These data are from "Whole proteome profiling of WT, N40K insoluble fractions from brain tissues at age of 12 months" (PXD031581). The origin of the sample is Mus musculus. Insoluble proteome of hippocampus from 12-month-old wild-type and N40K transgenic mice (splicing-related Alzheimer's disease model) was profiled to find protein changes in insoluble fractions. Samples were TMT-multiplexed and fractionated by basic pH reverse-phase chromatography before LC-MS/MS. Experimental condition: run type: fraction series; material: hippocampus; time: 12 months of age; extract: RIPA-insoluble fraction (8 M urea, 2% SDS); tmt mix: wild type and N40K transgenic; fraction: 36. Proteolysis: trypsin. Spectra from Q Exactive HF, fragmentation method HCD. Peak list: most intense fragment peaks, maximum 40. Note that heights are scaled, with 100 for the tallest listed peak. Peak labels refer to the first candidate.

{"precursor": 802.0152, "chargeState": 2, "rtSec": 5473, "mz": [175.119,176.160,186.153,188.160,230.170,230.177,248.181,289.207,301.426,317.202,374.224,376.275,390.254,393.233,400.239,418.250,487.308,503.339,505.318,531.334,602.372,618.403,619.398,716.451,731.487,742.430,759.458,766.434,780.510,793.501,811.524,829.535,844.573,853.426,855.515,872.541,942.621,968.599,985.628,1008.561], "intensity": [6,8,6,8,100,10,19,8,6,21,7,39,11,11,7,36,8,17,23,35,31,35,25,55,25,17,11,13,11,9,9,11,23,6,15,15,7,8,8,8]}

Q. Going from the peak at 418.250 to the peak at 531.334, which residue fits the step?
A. The distance between the peaks is 113.084, which fits the residue mass of leucine or isoleucine (L/I), 113.084.

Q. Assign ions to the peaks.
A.
intact tag: 230.170
a1: 289.207
b1: 317.202
y1: 376.275
a2: 390.254
b2-H2O: 400.239
b2: 418.250
y2-H2O: 487.308
a3: 503.339
y2: 505.318
b3: 531.334
b4: 602.372
y3: 618.403
y4: 731.487
b5-NH3: 742.430
b5: 759.458
precursor-NH3++: 793.501
y5: 844.573
b6-NH3: 855.515
b6: 872.541
b7-NH3: 968.599
b7: 985.628

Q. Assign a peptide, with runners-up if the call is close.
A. (tmt)-STLAR(cit)LILEK(tmt)
Est. probability: 90%
Could also be: n/a

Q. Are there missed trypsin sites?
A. No missed sites.